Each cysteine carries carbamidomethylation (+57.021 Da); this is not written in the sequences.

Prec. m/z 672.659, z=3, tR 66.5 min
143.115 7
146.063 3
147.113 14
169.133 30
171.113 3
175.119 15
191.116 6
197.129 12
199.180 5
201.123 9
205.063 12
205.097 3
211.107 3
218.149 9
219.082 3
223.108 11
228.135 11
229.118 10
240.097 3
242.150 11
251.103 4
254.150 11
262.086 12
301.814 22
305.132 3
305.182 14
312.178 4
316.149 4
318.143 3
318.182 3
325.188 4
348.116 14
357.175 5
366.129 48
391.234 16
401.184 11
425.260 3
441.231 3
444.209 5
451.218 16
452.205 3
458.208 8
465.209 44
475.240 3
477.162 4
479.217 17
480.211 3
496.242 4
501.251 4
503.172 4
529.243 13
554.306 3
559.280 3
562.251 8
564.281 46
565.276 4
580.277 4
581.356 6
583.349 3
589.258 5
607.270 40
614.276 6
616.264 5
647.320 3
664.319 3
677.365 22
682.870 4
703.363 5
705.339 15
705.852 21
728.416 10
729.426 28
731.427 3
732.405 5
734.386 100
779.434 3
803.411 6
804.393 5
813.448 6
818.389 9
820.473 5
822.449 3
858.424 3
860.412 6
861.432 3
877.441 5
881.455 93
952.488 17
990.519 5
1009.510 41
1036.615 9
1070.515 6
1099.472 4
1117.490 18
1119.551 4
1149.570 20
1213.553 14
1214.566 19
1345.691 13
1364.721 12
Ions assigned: {"147.11": "y1", "169.13": "internal-PV-CO", "171.11": "internal-GL", "197.13": "internal-PV", "201.12": "y2-NH3", "205.06": "internal-GM[Oxidation]", "205.10": "internal-FG", "218.15": "y2", "223.11": "a2", "229.12": "internal-DL", "242.15": "internal-LQ", "251.10": "b2", "254.15": "internal-PVG", "262.09": "internal-GM[Oxidation]G", "305.18": "y3", "316.15": "internal-SDL", "318.18": "internal-FGL", "325.19": "internal-QPV", "348.12": "b3-H2O", "357.18": "internal-DLQ", "366.13": "b3", "401.18": "internal-PVGM[Oxidation]", "441.23": "y8²⁺", "444.21": "internal-SDLQ", "451.22": "a4", "458.21": "internal-PVGM[Oxidation]G", "465.21": "y4", "479.22": "b4", "529.24": "internal-PVGM[Oxidation]GA", "564.28": "y5", "589.26": "b5-H2O", "607.27": "b5", "677.37": "y6", "705.34": "y14²⁺", "734.39": "y7", "860.41": "b8", "881.46": "y8", "952.49": "y9", "1009.51": "y10", "1117.49": "b11-H2O", "1149.57": "y12-CH4SO", "1345.69": "y14-CH4SO"}
Best match: YSDLQPVGM[Oxidation]GAFGLVCSAK
Estimated confidence: confident, 99%
Matched intensity: 68%
Source protein: Mitogen-activated protein kinase (SMACR_09127, A0A8S8ZEY7)
Residues: 20-38
Species: Sordaria macrospora
Stretches of unproven order: Y1-S2, P6-G8

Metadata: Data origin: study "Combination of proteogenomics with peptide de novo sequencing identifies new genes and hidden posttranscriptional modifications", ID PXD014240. Species of origin: Sordaria macrospora. Sample conditions: strain: R19027 (wild type); genotype: wild type; genome: PRJNA391581; material: mycelium; time: 7 days; medium: BMM liquid medium; method: trypsin digestion, pH 8. Proteolytic enzyme: trypsin.